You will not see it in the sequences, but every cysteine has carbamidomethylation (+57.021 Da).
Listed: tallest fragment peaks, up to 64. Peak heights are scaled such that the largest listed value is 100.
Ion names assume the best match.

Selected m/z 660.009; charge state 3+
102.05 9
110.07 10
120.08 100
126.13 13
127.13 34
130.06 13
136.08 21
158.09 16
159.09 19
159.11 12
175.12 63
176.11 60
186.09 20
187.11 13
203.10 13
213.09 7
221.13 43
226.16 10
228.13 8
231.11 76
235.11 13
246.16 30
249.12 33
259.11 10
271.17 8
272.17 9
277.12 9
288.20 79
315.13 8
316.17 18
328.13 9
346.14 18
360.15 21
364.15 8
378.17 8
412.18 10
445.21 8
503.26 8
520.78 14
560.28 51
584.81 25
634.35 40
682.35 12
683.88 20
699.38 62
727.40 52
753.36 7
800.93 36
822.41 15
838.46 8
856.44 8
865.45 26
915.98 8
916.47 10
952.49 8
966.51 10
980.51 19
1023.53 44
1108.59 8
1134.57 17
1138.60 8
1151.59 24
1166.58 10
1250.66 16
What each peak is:
- y1+ +R, 175.12
- y2+ +L, 288.20
- y7+, 699.38
- y11++, 520.78
- y12++ +Q, 584.81
- y13++ +V, 634.35
- y14++ +V, 683.88
- y15++ +S, 727.40
- y16++ +F, 800.93
- y17++ +E, 865.45
- y18++ +T, 915.98
- b2+ +FT, 249.12
- b3+ +E, 378.17
- y1-NH3+, 158.09
- y2-NH3+, 271.17
- y7-NH3+, 682.35
- y8-NH3+, 838.46
- y10-NH3+, 966.51
- y11-NH3+, 1023.53
- y12-NH3+, 1151.59
- y13-NH3+, 1250.66
- y17-H2O++, 856.44
- b2-H2O+, 231.11
- b3-H2O+, 360.15
- a2+, 221.13
- internal-SV-CO, 159.11
- internal-QG, 186.09
- internal-SV, 187.11
- internal-VQ, 228.13
- internal-FS, 235.11
- internal-EF-H2O, 259.11
- internal-EF, 277.12
- internal-GAGE, 315.13
- internal-EFS-H2O, 346.14
- internal-EFS, 364.15
- internal-PGAGE, 412.18
- immonium E, 102.05
- immonium F, 120.08
Best match: FTEFSVVQGGARPGAGELR
Posterior probability: 99%
PTMs: none
Elemental formula: C87H136N26O27
Calculated mass: 1977.0068 Da
Intensity explained: 69%
Bond coverage: 11 of 18
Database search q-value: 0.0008
Order not shown by the fragments: G9-R12, P13-E17

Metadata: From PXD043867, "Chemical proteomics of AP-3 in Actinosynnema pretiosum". The analysed material came from Actinosynnema pretiosum. The study asks which proteins of the ansamitocin P-3 (AP-3) producer Actinosynnema pretiosum bind its own product. Cell lysates were photo-crosslinked with an AP-3-derived diazirine-alkyne probe (QG-YNE) or a control probe lacking AP-3 (dead-YNE), enriched on streptavidin, and compared by TMT 2-plex in three assays with different UV exposure times. Sample conditions: strain: ATCC 31280; material: mycelium cell lysate; genotype: wild type; extract: photoaffinity probe pull-down, streptavidin enrichment; tmt mix: dead-YNE control probe (126) and QG-YNE AP-3 probe (127). Proteolytic enzyme: trypsin. The measurements used Orbitrap Fusion Lumos as the mass spectrometer and HCD for fragmentation.